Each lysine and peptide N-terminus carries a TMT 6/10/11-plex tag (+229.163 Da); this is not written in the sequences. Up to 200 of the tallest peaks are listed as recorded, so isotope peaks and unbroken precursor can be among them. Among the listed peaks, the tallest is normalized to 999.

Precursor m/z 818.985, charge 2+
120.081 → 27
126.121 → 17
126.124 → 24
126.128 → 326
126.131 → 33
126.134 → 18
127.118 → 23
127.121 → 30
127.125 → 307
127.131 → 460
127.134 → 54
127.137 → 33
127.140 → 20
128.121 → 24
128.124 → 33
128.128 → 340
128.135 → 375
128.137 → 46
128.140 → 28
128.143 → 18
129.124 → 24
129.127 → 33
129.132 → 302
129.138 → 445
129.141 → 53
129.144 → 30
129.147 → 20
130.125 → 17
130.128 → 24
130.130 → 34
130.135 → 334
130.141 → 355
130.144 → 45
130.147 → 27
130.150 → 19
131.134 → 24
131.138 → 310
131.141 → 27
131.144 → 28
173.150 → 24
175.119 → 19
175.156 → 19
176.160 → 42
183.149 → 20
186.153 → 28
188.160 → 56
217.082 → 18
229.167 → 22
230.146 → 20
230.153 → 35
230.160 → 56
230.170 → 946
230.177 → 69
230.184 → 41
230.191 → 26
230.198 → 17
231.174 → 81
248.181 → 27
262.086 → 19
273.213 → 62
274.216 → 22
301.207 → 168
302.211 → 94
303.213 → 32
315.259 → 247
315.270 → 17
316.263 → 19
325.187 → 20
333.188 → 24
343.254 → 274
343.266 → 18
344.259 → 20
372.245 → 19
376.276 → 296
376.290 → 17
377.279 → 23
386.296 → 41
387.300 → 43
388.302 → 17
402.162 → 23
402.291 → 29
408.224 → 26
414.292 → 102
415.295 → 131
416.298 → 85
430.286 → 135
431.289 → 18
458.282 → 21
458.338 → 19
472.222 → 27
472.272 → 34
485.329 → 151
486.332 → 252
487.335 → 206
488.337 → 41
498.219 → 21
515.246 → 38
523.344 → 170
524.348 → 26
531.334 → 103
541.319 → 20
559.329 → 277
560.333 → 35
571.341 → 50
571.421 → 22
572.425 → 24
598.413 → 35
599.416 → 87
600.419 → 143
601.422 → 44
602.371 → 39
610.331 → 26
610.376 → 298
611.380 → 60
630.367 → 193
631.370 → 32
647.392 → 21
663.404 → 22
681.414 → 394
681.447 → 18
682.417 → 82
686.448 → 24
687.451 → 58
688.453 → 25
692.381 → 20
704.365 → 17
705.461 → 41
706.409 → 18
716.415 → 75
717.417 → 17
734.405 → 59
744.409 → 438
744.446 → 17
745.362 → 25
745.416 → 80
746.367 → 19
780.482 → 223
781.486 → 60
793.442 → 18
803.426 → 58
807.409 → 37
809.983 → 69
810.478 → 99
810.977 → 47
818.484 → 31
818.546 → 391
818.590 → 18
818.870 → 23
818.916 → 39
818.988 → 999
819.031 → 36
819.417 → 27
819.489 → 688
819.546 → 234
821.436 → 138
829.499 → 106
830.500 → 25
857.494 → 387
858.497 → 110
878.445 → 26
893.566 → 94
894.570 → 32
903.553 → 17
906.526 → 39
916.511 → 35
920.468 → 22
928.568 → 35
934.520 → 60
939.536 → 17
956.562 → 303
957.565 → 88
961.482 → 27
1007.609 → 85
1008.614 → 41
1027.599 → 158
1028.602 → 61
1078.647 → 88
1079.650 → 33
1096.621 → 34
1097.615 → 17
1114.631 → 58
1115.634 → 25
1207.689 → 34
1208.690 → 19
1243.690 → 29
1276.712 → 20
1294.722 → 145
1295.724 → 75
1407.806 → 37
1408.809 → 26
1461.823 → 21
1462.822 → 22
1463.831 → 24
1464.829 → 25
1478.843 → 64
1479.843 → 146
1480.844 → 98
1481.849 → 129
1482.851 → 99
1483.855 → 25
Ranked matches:
1. ISEANLVASFK - firm, 99%
Modified residues: only the fixed ones
Molecular formula: C69[13C]8H127N15[15N]2O21
Monoisotopic mass: 1635.9602 Da
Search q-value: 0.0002
Residues the ladder does not order: none
Fragment ions: {"376.276": "y1", "523.344": "y2", "610.376": "y3", "681.414": "y4", "780.482": "y5", "893.566": "y6", "1007.609": "y7", "1078.647": "y8", "1207.689": "y9", "1294.722": "y10", "343.254": "b1", "430.286": "b2", "559.329": "b3", "630.367": "b4", "744.409": "b5", "857.494": "b6", "956.562": "b7", "1027.599": "b8", "1114.631": "b9", "663.404": "y4-H2O", "1276.712": "y10-H2O", "541.319": "b3-H2O", "939.536": "b7-NH3", "1096.621": "b9-H2O", "1243.690": "b10-H2O", "315.259": "a1", "402.291": "a2", "531.334": "a3", "602.371": "a4", "716.415": "a5", "829.499": "a6", "928.568": "a7", "809.983": "prec-H2O²⁺", "810.478": "prec-NH3²⁺", "818.988": "prec²⁺", "217.082": "int. SE", "402.162": "int. SEAN", "120.081": "immonium F", "230.170": "cleaved tag", "126.121": "reporter", "126.124": "reporter", "126.128": "reporter", "126.131": "reporter", "126.134": "reporter", "127.121": "reporter", "127.125": "reporter", "127.131": "reporter", "127.134": "reporter", "127.137": "reporter", "127.140": "reporter", "128.121": "reporter", "128.124": "reporter", "128.128": "reporter", "128.135": "reporter", "128.137": "reporter", "128.140": "reporter", "129.124": "reporter", "129.127": "reporter", "129.132": "reporter", "129.138": "reporter", "129.141": "reporter", "129.144": "reporter", "130.128": "reporter", "130.130": "reporter", "130.135": "reporter", "130.141": "reporter", "130.144": "reporter", "130.147": "reporter", "131.134": "reporter", "131.138": "reporter", "131.141": "reporter", "131.144": "reporter", "316.263": "a1 iso1", "344.259": "b1 iso1", "377.279": "y1 iso1", "431.289": "b2 iso1", "524.348": "y2 iso1", "560.333": "b3 iso1", "611.380": "y3 iso1", "631.370": "b4 iso1", "682.417": "y4 iso1", "717.417": "a5 iso1", "745.416": "b5 iso1", "781.486": "y5 iso1", "810.977": "prec-NH3²⁺ iso1", "819.489": "prec²⁺ iso1", "830.500": "a6 iso1", "858.497": "b6 iso1", "894.570": "y6 iso1", "957.565": "b7 iso1", "1008.614": "y7 iso1", "1028.602": "b8 iso1", "1079.650": "y8 iso1", "1097.615": "b9-H2O iso1", "1115.634": "b9 iso1", "1208.690": "y9 iso1", "1295.724": "y10 iso1"}

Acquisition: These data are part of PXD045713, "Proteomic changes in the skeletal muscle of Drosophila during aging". The sample was prepared from Drosophila melanogaster. Conditions of this sample: run type: fraction series; strain: w1118; material: thorax (skeletal muscle), male; mixed conditions: age 1 week and 8 weeks; fraction: 2. Proteins were subjected to digestion with trypsin. Data were collected with HCD fragmentation on Orbitrap Fusion.